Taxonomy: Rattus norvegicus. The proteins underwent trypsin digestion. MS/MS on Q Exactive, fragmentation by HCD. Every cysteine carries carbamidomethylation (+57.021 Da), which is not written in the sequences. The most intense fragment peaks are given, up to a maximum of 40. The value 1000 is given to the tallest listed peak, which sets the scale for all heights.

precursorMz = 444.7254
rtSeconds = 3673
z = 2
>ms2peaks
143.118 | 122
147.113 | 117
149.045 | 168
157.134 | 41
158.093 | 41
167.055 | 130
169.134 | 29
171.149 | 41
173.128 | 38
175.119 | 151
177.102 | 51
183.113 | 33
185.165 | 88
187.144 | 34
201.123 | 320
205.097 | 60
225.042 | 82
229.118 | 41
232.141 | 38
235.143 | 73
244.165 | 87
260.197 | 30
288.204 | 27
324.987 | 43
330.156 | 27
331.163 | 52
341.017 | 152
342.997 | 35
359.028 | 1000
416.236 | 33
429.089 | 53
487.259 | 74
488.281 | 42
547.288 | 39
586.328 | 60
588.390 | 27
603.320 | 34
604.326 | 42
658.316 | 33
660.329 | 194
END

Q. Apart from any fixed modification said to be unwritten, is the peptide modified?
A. No.

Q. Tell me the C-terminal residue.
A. Arginine, symbol R.

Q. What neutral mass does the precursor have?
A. 887.436 Da, which is the difference m/z − 1.00728 multiplied by 2.

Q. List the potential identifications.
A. DLGDELAR, probability 95%

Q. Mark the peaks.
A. 175.119 y(1) +R | 488.281 y(4) +ELA | 603.320 y(5) +D | 660.329 y(6) +G | 229.118 b(2) +DL | 158.093 y(1)-17 | 201.123 a(2)

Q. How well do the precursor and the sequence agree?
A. The mass error is +1.6 ppm, as the calculated m/z is 444.7247.

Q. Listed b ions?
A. b2.

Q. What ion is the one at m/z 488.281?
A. At m/z 488.281 the ion is y(4), which denotes the last 4 residues (ELAR), charge 1+.

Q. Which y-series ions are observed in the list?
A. y1, y4, y5 and y6.